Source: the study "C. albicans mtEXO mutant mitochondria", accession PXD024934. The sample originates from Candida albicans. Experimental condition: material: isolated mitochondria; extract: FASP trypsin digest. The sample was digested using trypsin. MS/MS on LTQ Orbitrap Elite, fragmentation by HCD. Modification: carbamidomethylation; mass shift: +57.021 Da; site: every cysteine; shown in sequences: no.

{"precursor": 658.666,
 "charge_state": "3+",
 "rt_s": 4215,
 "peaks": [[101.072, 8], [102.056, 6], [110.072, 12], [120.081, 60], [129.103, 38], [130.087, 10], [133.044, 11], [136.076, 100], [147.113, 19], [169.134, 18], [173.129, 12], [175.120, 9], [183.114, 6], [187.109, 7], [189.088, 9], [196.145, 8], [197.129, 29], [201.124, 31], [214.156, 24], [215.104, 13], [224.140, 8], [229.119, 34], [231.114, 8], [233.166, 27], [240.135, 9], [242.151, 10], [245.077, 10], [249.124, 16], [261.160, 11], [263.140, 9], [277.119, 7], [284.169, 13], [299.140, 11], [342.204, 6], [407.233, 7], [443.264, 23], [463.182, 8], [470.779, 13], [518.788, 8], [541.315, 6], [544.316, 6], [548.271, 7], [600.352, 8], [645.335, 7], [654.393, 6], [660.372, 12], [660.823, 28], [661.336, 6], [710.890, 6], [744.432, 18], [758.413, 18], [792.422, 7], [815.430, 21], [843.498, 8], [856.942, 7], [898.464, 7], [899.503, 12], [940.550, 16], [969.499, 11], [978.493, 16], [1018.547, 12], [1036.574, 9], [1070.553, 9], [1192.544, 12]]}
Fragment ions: 147.113 y(1) | 284.169 y(2) | 541.315 y(4) | 654.393 y(5) | 898.464 y(7) | 969.499 y(8) | 1070.553 y(9) | 242.151 b(2) | 129.103 y(1)-H2O | 130.087 y(1)-NH3 | 224.140 b(2)-H2O | 101.072 a(1) | 214.156 a(2) | 342.204 int. LID | 102.056 imm E | 110.072 imm H | 120.081 imm F
Interpretation: QLIDEGTFTAEDIKEHK [very strong, 99%]
Formula: C86H136N22O31
Theoretical neutral mass: 1972.9742 Da
Share of listed intensity explained: 27%
Backbone bonds with an ion: 8 of 16
Protein: 2-oxoglutarate dehydrogenase, mitochondrial (KGD1, A0A1D8PJ26)
Protein positions: 525-541
Looks chimeric with: VDYPVSLTPAQK (2+, m/z 659.36): 215.104 b(2) | 443.264 y(4) | 744.432 y(7) | 843.498 y(8) | 940.550 y(9)